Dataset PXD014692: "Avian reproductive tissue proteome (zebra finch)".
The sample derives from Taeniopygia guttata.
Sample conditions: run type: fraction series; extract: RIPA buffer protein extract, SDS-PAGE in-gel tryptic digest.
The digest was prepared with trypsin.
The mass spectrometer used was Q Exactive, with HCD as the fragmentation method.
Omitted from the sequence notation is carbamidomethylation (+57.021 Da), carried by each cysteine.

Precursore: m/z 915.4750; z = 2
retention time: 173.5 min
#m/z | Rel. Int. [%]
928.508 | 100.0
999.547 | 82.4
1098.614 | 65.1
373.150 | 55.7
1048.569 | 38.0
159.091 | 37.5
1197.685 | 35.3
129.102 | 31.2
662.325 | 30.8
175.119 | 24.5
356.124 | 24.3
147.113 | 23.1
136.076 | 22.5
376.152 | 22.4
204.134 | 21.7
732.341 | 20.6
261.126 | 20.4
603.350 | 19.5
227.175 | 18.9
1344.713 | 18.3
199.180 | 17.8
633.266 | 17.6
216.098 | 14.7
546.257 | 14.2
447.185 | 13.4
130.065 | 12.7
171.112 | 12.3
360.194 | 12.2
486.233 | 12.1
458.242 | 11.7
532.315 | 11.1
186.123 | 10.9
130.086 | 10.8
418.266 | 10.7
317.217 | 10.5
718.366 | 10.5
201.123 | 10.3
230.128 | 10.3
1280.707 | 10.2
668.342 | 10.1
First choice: WADLM(ox)VVAPLDANTLGK 99%
Mods: oxidation on M5
Formula: C82H132N20O25S
Bonds covered: 13 of 16
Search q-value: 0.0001
Protein: Phosphopantothenoylcysteine decarboxylase (PPCDC, A0A674GNC3)
Position in protein: 261-277
Precursor neutral mass: 1828.935 Da
Assigned peaks: 147.113 is y1; 204.134 is y2; 317.217 is y3; 418.266 is y4; 532.315 is y5; 603.350 is y6; 718.366 is y7; 928.508 is y9; 999.547 is y10; 1098.614 is y11; 1197.685 is y12; 1344.713 is y13; 373.150 is b3; 486.233 is b4; 633.266 is b5; 732.341 is b6; 129.102 is y1-H2O; 130.086 is y1-NH3; 186.123 is y2-H2O; 668.342 is b6-CH4SO; 230.128 is a2; 458.242 is a4; 171.112 is internal VA; 216.098 is internal NT; 261.126 is internal LM(ox); 360.194 is internal LM(ox)V; 376.152 is internal DLM(ox); 159.091 is imm. W